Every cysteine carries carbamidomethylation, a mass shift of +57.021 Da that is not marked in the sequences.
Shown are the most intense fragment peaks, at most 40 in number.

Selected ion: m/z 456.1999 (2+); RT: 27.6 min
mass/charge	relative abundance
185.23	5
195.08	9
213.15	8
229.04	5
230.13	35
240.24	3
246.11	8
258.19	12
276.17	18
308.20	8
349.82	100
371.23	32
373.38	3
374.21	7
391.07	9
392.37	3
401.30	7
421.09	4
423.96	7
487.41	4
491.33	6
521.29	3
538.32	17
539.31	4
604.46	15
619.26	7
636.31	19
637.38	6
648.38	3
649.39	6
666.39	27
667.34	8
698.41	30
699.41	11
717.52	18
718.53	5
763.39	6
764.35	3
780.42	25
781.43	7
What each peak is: y2 +EK at 276.17 | y4 +FD at 538.32 | y5 +Q at 666.39 | y6 +N at 780.42 | b2 +MN at 246.11 | b5 +QFD at 636.31 | y2-H2O at 258.19 | y5-H2O at 648.38 | y5-NH3 at 649.39 | y6-NH3 at 763.39 | b2-NH3 at 229.04 | b5-NH3 at 619.26 | y6 2+ or y3 at 391.07 | y4 isotope at 539.31 | b5 isotope at 637.38 | y5 isotope at 667.34 | y6-NH3 isotope at 764.35 | y6 isotope at 781.43
Proposed sequence: MNQFDEK - 0.99
PTMs: none | Bond coverage: 4 of 6 | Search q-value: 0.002 | Protein match: PB1 domain-containing protein (mhp683, Q5ZZM4) | Protein positions: 1-7 | Taxon: Mesomycoplasma hyopneumoniae

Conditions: Species in the dataset: Mesomycoplasma hyopneumoniae 232 and Mycoplasma feriruminatoris. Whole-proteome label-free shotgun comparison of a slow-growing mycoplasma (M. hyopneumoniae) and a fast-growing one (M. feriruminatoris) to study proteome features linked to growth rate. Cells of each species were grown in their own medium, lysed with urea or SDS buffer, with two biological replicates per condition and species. The sample: strain: 232; material: cells; medium: Hayflick medium without glucose with 0.5% sodium pyruvate; time: 48 h growth. enzyme=trypsin. Instrument and fragmentation method: LTQ Orbitrap Velos, CID. Fragment m/z values are accurate only to about 0.5.